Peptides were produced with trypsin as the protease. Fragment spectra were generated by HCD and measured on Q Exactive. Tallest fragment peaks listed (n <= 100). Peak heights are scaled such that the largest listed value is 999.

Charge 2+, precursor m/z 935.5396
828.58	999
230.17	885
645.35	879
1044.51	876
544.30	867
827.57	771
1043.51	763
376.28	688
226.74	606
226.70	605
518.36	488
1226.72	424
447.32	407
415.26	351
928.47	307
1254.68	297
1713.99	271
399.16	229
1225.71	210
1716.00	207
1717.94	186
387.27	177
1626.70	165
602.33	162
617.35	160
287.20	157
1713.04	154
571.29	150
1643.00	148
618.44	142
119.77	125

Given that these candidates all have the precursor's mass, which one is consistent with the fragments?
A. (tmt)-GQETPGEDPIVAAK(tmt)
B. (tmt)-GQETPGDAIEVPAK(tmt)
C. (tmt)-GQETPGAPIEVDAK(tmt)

(tmt)-GQETPGEDPIVAAK(tmt), labeled A. Match counts for b and y ions: 10 for A, 7 for B and 7 for C.

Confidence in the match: 0.99
Fragment ions: 230.17 -> whole tag | 287.20 -> b1 | 376.28 -> y1 | 387.27 -> a2 | 399.16 -> internal PGED | 415.26 -> b2 | 447.32 -> y2 | 518.36 -> y3 | 544.30 -> b3 | 645.35 -> b4 | 827.57 -> y6 | 928.47 -> b7 | 1043.51 -> b8 | 1044.51 -> b8 13C